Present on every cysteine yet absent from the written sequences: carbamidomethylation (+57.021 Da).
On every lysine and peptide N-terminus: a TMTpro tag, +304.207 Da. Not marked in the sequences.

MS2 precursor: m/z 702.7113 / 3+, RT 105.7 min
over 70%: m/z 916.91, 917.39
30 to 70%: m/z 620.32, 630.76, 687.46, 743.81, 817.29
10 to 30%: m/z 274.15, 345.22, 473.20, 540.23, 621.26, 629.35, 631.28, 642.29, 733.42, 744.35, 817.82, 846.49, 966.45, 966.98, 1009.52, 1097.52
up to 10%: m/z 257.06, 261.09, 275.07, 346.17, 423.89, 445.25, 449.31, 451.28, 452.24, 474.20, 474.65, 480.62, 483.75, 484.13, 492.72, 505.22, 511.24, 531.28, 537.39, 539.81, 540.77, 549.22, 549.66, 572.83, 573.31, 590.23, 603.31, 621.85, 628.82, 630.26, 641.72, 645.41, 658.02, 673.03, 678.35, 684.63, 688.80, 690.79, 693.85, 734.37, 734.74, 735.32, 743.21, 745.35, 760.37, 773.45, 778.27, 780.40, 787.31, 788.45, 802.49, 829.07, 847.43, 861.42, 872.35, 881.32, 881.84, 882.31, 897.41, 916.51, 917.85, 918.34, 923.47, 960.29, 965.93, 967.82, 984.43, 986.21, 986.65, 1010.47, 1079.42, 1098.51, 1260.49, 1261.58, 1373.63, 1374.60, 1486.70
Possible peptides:
#1 FGDGDTSLYLLFQAVR (prob. 99%)
Mods: only the fixed ones
Calculated monoisotopic mass: 2105.1118 Da
Precursor error: +0.1 ppm
Precursor neutral mass: 2105.112 Da
Assigned peaks:
y_2: 274.15
y_3: 345.22
y_4: 473.20
y_5: 620.32
y_6: 733.42
y_7: 846.49
y_8: 1009.52
y_8^2: 505.22
b_6: 897.41
b_7: 984.43
b_8: 1097.52
b_8^2: 549.22
b_9: 1260.49
b_9^2: 630.76
b_10: 1373.63
b_10^2: 687.46
b_11: 1486.70
b_11^2: 743.81
b_12^2: 817.29
b_14^2: 916.91
b_15^2: 966.98
y_5-NH3: 603.31
b_8-H2O^2: 540.23
b_9-H2O^2: 621.85
b_10-H2O^2: 678.35
y_4 13C: 474.20
y_5 13C: 621.26
y_6 13C: 734.37
y_7 13C: 847.43
y_8 13C: 1010.47
b_8 13C: 1098.51
b_9 13C: 1261.58
b_10 13C: 1374.60

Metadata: Source species: Streptomyces formicae. Sample conditions: material: whole-cell biomass; medium: SFM agar; time: 5 days growth. The sample was digested using trypsin. Mass spectrometer Orbitrap Eclipse, fragmentation CID. Fragment tolerance: 0.5 m/z.